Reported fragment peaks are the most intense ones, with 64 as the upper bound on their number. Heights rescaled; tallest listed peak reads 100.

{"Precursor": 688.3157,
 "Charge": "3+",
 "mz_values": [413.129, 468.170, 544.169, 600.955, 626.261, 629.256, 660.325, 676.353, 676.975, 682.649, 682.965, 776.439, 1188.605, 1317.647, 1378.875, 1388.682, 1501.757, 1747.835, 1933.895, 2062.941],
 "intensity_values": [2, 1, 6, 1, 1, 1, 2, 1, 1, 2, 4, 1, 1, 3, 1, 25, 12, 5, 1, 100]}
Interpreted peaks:
1188.605	y9
1317.647	y10 +E
1388.682	y11 +A
1501.757	y12 +I
1747.835	y14 +DM
1933.895	y16 +GE
413.129	b4-H2O
544.169	b5-H2O
682.649	prec-NH3+++
2062.941	prec
Peptide: EGEDMIAEEHFGSEK[+86.0368]IR
Probability: 0.35

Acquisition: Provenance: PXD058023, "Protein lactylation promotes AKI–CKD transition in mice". Organism of origin: Mus musculus. Recorded for this sample: material: kidney. Protein digestion was performed with trypsin. The instrument in this experiment was timsTOF Pro. Fragment m/z values are singly charged equivalents where a charge could be assigned, and as recorded otherwise.